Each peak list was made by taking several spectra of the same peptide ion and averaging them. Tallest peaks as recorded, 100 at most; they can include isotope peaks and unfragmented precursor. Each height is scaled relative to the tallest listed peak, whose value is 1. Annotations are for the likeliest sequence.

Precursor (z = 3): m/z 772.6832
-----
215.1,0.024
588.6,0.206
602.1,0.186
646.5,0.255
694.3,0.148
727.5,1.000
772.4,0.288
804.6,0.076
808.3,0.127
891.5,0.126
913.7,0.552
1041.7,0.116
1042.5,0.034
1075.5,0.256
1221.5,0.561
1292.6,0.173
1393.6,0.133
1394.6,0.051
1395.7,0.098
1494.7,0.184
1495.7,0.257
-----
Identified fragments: 694.3: y6; 808.3: y7; 1221.5: y10; 1292.6: y11; 1393.6: y12; 1494.7: y13; 804.6: y14++; 913.7: y16++; 1041.7: y19++; 602.1: y10-H2O++; 1394.6: y12 13C
Putative peptide: FSGAQMSLTTAFHENFGEGER
Match confidence: good
Mods: none | Residues the ladder does not order: F1-S2, G3-Q5, M6-S7, F12-E14, F16-R21

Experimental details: In terms of species, the sample is from Escherichia coli. Note that fragmentation was by HCD. Low-resolution MS/MS; allow 0.5 m/z on fragment masses.